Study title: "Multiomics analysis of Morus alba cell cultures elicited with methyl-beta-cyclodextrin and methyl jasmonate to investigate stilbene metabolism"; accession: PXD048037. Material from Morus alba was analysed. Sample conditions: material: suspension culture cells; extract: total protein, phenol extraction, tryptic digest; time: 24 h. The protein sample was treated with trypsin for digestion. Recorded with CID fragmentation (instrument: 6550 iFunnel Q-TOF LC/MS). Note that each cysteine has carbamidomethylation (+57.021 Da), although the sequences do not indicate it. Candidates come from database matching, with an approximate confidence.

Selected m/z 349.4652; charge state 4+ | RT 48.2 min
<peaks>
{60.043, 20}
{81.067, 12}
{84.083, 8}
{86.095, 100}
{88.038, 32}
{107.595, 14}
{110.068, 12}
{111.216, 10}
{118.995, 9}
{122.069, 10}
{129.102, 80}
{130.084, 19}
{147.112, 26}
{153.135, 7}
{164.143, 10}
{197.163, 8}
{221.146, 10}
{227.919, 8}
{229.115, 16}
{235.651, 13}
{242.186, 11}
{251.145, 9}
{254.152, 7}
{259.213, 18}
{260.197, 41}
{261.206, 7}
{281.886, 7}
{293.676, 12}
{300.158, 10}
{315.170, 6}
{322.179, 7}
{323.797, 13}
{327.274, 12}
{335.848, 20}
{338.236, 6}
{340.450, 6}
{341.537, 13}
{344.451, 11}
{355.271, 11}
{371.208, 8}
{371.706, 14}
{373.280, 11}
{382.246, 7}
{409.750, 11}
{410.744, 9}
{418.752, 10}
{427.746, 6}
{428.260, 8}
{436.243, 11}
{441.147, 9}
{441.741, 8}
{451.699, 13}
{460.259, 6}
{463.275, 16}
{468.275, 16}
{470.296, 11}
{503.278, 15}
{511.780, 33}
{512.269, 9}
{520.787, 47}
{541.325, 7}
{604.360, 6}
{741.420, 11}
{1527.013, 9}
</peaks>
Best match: KIIDAIHSGSLLK
Assignment confidence: almost certain
Modified residues: none
Molecular formula: C63H111N17O18
Theoretical neutral mass: 1393.8293 Da
Share of listed intensity explained: 59%
Cleavages seen: 10 of 12
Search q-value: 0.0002
Precursor neutral mass: 1393.832 Da
Residues whose order the peaks leave open: K1-I2, S8-G9
Matched peaks: Imm-L/I (86.095); y1-H2O (129.102); y10(2+) (520.787); y2 (260.197); b10(2+) (511.780); Imm-D (88.038); y1 (147.112); y1-NH3 (130.084); b9(2+) (468.275); internal ID (229.115); y9(2+) (463.275); b10-NH3(2+) (503.278); b4(2+) (235.651); y6-H2O(2+) (293.676); a3 (327.274); b4 (470.296); b2 (242.186); b3 (355.271); y3 (373.280); y7 (741.420); y8-H2O(2+) (418.752); y10-NH3(2+) (512.269); b5 (541.325); y6 (604.360)